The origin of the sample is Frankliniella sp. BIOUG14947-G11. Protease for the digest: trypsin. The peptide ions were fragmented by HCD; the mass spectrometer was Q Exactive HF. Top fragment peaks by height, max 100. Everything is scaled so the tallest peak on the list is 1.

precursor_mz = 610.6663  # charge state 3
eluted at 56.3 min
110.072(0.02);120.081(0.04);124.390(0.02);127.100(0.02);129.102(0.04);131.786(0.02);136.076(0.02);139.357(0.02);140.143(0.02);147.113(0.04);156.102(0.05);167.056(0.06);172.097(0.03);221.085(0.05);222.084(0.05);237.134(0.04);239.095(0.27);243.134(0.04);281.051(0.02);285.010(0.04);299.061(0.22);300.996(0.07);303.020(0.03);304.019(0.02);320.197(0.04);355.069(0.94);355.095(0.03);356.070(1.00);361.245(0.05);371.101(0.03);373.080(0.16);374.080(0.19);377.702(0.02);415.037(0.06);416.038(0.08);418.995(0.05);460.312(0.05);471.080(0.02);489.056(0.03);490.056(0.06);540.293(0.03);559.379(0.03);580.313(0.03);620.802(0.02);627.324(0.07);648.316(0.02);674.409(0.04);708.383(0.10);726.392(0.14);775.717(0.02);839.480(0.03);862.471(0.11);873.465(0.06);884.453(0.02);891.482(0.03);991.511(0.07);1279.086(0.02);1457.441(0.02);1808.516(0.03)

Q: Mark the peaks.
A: 147.113: y1 +K, 361.245: y2 +K(hib), 460.312: y3 +V, 559.379: y4 +V, 674.409: y5 +D, 862.471: y7 +GM, 991.511: y8 +E, 237.134: b2 +HV, 540.293: b5 +VFG, 627.324: b6 +S, 726.392: b7 +V, 839.480: b8 +I, 129.102: y1-H2O, 708.383: b7-H2O, 110.072: imm(H), 120.081: imm(F)

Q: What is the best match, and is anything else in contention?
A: HVVFGSVIEGMDVVK(hib)K
Certainty: probable

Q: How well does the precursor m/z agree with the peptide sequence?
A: The mass error is +0.7 ppm, as the calculated m/z is 610.6658.